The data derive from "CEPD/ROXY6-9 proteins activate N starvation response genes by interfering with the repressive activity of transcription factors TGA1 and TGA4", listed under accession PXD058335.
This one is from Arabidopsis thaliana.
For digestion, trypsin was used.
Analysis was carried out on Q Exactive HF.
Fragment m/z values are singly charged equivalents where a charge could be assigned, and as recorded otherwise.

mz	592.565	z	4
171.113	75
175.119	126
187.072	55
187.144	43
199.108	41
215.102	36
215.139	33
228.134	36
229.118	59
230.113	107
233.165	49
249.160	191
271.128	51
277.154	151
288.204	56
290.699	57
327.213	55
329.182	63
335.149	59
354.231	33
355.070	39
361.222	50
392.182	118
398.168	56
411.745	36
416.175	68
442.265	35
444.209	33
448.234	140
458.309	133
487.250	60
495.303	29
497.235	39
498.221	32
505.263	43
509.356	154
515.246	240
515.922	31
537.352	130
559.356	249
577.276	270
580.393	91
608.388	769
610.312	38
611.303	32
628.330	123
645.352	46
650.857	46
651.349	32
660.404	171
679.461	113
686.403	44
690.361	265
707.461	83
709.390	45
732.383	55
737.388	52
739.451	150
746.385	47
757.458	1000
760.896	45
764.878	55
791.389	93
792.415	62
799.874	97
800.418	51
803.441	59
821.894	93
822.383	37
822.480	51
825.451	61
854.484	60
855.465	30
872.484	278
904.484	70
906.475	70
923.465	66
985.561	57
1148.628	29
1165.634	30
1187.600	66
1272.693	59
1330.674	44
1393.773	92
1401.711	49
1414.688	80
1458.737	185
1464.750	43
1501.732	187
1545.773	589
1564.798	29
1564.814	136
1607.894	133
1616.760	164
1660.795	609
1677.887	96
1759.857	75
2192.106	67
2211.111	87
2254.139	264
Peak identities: -
Candidate sequences: no reliable match
Measured neutral mass: 2366.231 Da